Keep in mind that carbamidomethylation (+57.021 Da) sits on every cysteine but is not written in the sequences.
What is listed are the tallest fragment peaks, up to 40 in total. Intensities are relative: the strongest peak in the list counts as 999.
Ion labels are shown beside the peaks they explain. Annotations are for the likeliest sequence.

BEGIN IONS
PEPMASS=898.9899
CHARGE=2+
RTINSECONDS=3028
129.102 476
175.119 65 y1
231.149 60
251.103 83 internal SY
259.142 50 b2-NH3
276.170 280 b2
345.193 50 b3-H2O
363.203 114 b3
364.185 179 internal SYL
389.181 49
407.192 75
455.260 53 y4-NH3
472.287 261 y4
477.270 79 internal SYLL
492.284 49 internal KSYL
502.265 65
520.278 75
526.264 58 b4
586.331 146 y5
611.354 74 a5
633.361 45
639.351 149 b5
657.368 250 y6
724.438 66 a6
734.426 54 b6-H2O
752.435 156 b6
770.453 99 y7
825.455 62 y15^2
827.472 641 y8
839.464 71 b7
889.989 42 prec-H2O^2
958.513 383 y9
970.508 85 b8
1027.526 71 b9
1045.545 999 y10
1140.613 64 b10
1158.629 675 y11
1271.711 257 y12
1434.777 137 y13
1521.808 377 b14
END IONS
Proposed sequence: FKSYLLSMGIANPVTR
ID confidence: 99%
Theoretical neutral mass: 1795.9655 Da
Share of listed intensity explained: 88%
Bond coverage: 14 of 15
Protein match: Vacuolar protein-sorting-associated protein 36 (VPS36, Q86VN1)
Protein positions: 217-232
Neutral mass: 1795.965 Da
Residues the ladder does not order: P13-V14

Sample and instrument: Taxon: Homo sapiens. Proteins were digested with trypsin. Fragmented using HCD.